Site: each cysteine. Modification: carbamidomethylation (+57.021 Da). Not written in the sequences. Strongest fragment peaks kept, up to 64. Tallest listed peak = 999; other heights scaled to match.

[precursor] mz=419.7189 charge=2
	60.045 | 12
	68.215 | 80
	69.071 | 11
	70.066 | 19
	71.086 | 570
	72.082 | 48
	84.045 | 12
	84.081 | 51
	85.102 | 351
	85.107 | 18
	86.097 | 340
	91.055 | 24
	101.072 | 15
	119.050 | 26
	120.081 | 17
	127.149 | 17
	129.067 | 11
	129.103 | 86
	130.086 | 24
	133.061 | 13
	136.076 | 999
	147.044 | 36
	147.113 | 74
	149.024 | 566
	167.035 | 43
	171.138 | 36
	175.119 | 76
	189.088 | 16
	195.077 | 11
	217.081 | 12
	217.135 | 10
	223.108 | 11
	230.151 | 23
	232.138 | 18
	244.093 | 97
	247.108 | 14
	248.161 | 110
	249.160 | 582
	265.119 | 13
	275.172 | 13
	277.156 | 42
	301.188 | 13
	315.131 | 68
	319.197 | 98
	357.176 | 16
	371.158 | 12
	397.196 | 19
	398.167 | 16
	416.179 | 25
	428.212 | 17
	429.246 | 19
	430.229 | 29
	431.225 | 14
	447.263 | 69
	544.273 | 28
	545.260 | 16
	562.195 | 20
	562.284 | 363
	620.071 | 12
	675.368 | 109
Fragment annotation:
| m/z | ion |
|---|---|
| 147.113 | y1 |
| 248.161 | y2 |
| 319.197 | y3 |
| 562.284 | y5 |
| 675.368 | y6 |
| 277.156 | b2 |
| 129.103 | y1-18 |
| 130.086 | y1-17 |
| 230.151 | y2-18 |
| 301.188 | y3-18 |
| 429.246 | y4-18 |
| 430.229 | y4-17 |
| 544.273 | y5-18 |
| 545.260 | y5-17 |
| 249.160 | a2 |
| 244.093 | internal DQ |
| 315.131 | internal DQA |
| 357.176 | internal IDQ |
| 416.179 | internal DQAT |
| 428.212 | internal IDQA |
| 84.045 | Imm-Q-17 |
| 84.081 | Imm-K-17 |
| 86.097 | Imm-L/I |
| 101.072 | Imm-Q |
| 136.076 | Imm-Y |
Peptide candidates:
#1 YIDQATK | 0.99
Elemental formula: C37H59N9O13; Error: +0.0 ppm; Residues the ladder does not order: D3-Q4

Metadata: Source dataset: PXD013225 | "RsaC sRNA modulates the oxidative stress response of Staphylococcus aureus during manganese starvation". Source organism: Staphylococcus aureus. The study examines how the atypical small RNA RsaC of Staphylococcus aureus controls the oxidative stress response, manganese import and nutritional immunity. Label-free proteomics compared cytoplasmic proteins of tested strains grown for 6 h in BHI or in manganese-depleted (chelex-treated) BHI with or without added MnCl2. Sample conditions: material: cytoplasmic proteins; method: label-free nanoLC-MS/MS. The enzyme used for digestion was trypsin.